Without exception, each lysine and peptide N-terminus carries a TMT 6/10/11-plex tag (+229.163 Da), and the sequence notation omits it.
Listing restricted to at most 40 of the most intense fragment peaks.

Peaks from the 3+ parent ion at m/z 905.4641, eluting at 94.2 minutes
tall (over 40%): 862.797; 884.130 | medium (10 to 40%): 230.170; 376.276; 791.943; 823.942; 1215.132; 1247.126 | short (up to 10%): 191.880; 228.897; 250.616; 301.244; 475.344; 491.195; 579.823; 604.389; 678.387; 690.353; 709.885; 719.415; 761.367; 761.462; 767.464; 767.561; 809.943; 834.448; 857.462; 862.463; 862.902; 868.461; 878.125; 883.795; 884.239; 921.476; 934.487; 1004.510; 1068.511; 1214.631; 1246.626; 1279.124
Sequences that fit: {"TEEEM(ox)KPVLDM(ox)SDDEVK": "high"}
Mass error: +2.1 ppm
Bond coverage: 8 of 16
Source protein: Uncharacterized protein (BWR10_11775, A0A0E3CPJ0)
Protein's organism: Lacticaseibacillus rhamnosus
Measured neutral mass: 2713.370 Da
Order not fixed by the main ion series: T1-V8, L9-D10
Annotated peaks: whole tag 230.170, y1 376.276, y2 475.344, y3 604.389, b8^2+ 709.885, y4 719.415, b10^2+ 823.942, y5 834.448, prec-CH4SO^3+ 884.130, y6 921.476, y7-CH4SO 1004.510, y7 1068.511

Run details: Organism: Lacticaseibacillus rhamnosus. Vesicles lysed in 8 M urea, reduced with DTT, alkylated with iodoacetamide, trypsin digested, C18 desalted, TMT 6-plex labelled and pooled; nano-LC on PepMap C18 50 cm, 180 min gradient, Orbitrap Exploris 480. Digestion enzyme: trypsin. Ions fragmented via HCD.